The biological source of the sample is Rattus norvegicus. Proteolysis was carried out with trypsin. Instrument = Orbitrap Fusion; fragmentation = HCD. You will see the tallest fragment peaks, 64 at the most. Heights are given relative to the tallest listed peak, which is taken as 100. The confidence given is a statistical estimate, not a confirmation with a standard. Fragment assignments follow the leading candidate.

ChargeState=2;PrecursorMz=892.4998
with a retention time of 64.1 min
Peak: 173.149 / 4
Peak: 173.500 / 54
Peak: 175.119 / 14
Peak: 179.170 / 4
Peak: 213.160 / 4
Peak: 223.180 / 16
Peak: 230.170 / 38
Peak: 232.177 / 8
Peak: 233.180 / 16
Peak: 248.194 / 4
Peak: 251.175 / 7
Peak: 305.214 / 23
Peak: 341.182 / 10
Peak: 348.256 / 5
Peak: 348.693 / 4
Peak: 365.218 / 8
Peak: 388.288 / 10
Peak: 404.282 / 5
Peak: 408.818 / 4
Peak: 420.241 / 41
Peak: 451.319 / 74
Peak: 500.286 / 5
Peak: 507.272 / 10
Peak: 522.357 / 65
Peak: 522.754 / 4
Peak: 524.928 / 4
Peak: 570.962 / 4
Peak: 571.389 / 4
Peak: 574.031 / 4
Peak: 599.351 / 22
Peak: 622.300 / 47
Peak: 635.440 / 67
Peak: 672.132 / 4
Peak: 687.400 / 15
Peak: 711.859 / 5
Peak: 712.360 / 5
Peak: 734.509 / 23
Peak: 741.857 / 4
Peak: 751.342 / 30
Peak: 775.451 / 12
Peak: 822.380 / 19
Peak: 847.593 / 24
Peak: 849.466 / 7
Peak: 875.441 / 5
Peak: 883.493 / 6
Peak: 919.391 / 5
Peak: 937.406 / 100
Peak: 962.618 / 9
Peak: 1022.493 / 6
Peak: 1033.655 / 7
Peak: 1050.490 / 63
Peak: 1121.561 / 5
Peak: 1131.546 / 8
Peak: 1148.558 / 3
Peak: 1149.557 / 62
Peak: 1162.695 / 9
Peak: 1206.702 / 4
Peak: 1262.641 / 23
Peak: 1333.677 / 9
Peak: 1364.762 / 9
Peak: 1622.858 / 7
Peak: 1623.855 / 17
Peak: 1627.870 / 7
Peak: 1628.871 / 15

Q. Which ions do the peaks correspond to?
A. 213.160: int(LV), 305.214: whole tag, 420.241: b1, 451.319: y1, 507.272: b2, 522.357: y2, 622.300: b3, 635.440: y3, 734.509: y4, 751.342: b4, 822.380: b5, 847.593: y5, 883.493: precursor-18^2+, 919.391: b6-18, 937.406: b6, 962.618: y6, 1022.493: a7, 1033.655: y7, 1050.490: b7, 1121.561: a8, 1131.546: b8-18, 1149.557: b8, 1162.695: y8, 1262.641: b9, 1333.677: b10, 1364.762: y10

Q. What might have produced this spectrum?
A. [+304.2071]-DSDEADLVLAK[+304.2071]
Conf.: 99%
Other candidates: n/a

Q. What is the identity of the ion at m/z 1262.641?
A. m/z 1262.641 = b9; the first 9 residues (DSDEADLVL), charge 1+.

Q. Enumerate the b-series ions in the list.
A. b1, b2, b3, b4, b5, b6, b7, b8, b9 and b10.

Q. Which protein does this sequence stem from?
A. Chromobox 3 (Cbx3, Q5RJK5), residues 144 to 154; it is shared, with other genes numbering 3.